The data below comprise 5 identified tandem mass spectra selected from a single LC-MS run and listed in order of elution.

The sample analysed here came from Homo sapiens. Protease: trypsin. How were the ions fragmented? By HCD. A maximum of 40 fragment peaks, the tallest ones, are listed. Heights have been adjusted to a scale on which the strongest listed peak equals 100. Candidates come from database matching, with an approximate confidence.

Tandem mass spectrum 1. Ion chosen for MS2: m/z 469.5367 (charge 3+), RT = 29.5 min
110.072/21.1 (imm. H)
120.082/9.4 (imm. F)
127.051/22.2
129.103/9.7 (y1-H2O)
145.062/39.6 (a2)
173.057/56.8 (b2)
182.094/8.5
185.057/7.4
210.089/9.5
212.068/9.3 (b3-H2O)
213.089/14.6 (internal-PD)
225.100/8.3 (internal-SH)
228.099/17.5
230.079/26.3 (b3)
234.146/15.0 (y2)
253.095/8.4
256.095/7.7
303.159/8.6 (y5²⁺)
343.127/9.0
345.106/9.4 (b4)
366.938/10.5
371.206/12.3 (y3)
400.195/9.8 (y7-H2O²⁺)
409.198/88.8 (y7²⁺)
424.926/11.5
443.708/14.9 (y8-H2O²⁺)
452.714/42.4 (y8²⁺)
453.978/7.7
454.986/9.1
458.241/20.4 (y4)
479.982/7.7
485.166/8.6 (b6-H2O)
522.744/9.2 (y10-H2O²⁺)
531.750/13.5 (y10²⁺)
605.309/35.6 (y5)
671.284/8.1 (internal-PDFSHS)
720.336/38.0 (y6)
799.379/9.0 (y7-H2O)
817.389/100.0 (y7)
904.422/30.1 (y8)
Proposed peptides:
  DGGN(deam)GTSPDFSHSK [high, 99%]
Neutral mass: 1405.588 Da
Residues whose order the peaks leave open: D1-G2, G5-T6, S13-K14

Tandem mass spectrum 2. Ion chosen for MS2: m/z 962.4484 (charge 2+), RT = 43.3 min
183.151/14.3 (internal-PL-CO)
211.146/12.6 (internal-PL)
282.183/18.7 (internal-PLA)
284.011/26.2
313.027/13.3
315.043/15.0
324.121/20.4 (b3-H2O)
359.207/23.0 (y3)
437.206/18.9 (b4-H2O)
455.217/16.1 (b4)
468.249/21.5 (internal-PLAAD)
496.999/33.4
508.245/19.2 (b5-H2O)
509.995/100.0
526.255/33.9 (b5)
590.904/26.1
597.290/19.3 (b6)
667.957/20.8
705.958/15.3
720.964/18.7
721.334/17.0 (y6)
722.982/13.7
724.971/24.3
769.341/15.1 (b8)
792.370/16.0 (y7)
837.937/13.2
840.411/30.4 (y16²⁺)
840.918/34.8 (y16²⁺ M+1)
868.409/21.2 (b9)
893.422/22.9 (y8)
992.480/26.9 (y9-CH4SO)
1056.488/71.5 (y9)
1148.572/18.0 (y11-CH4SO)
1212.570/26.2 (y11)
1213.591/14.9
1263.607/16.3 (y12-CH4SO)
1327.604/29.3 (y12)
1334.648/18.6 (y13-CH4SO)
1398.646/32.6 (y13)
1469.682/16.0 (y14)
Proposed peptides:
  EDPLAADGVYTASQM(ox)PSR [high, 99%]
Neutral mass: 1922.882 Da
Residues whose order the peaks leave open: E1-D2, P3-L4, S13-M15, P16-R18

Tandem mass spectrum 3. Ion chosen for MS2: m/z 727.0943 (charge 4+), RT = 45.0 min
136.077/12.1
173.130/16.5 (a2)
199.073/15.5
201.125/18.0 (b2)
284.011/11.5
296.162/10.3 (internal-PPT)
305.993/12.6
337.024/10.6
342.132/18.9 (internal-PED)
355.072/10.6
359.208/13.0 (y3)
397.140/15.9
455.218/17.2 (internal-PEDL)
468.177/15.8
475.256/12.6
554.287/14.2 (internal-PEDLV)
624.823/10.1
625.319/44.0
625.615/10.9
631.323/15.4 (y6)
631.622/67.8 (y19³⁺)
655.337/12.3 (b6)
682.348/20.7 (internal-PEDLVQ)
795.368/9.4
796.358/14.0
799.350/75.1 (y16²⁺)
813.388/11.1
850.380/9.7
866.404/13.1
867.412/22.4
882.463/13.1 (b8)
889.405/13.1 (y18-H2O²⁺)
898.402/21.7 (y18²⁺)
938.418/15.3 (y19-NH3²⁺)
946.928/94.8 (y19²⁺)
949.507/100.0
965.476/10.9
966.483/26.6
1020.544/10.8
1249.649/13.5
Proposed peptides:
  VTPEDLVQMPPTPPSSHGSDSDGSQSPR [fairly high, 90%]
Neutral mass: 2904.348 Da
Residues whose order the peaks leave open: V1-T2, P3-L6, V7-Q8, P11-T12, P13-D22, G23-Q25, S26-R28

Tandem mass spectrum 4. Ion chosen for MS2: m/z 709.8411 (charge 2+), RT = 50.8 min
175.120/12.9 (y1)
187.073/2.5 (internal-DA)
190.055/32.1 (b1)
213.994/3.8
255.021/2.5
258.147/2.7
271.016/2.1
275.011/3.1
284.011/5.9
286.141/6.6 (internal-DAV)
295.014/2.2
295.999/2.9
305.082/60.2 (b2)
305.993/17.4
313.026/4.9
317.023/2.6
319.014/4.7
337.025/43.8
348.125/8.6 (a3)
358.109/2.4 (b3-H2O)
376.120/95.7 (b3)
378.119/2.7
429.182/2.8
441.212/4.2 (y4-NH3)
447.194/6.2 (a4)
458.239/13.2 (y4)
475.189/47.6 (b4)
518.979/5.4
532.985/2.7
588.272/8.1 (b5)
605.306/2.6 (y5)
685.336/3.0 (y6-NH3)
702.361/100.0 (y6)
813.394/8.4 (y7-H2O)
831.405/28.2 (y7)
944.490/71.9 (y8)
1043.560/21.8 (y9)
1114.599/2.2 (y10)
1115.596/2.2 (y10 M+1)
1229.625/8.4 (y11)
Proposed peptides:
  (ac)-M(ox)DAVLEPFPADR [high, 99%]
Neutral mass: 1417.668 Da
Residues whose order the peaks leave open: P9-D11

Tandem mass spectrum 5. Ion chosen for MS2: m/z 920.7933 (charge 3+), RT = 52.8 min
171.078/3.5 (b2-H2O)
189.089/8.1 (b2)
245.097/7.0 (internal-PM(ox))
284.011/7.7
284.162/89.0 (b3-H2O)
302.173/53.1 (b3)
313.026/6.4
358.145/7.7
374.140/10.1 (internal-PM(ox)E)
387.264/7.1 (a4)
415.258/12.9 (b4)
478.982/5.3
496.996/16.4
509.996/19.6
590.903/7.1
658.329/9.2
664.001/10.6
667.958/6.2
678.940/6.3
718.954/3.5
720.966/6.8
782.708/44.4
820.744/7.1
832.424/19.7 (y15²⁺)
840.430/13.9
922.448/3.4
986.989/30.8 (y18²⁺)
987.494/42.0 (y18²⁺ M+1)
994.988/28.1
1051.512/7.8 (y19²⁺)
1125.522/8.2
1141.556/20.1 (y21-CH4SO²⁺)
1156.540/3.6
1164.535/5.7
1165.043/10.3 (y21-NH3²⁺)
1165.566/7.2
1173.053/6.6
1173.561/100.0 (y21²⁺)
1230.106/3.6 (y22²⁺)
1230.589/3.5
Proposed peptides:
  STLLPM(ox)EPPDGWEINPGGPAEQRPR [fairly high, 90%]
Neutral mass: 2759.358 Da
Residues whose order the peaks leave open: S1-T2, P5-M6, P8-D10, G11-R25